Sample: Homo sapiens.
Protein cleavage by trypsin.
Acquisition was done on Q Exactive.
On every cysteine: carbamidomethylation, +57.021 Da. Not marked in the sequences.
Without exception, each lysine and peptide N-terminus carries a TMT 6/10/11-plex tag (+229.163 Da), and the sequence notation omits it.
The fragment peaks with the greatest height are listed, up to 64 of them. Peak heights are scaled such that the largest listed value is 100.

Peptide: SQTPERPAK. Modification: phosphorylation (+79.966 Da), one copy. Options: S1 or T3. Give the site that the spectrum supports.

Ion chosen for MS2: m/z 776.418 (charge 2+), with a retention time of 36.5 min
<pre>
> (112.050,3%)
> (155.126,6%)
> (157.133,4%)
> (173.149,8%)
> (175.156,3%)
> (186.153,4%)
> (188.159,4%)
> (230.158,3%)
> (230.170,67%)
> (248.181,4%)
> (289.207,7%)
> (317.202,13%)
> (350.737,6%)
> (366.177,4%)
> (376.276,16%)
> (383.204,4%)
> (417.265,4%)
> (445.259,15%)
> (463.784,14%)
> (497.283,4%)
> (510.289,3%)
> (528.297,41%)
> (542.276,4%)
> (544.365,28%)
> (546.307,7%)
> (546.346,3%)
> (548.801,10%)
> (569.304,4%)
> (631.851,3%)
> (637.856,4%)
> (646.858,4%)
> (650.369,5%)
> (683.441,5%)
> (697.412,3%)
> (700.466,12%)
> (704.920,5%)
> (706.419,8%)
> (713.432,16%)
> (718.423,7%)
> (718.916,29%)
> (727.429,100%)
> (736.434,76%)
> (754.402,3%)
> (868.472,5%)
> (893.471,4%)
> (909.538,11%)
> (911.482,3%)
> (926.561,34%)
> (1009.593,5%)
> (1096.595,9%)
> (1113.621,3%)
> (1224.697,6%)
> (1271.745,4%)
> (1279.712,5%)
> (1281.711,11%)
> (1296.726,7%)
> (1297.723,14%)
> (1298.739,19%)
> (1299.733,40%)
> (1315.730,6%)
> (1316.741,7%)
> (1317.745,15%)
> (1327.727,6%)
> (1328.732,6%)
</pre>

Fits T3, not S1: b1 at 317.202 and b2 at 445.259. The answer is T3, corresponding to SQT(ph)PERPAK.

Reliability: 0.99
Labelled peaks:
- 376.276: y1 +K
- 544.365: y3 +PA
- 700.466: y4 +R
- 350.737: y4^2
- 926.561: y6 +PE
- 463.784: y6^2
- 317.202: b1 +S
- 445.259: b2 +Q
- 683.441: y4-NH3
- 909.538: y6-NH3
- 1009.593: y7-H3PO4
- 528.297: b3-H3PO4
- 289.207: a1
- 417.265: a2
- 727.429: precursor-H3PO4^2
- 383.204: int. PER
- 230.170: tag ion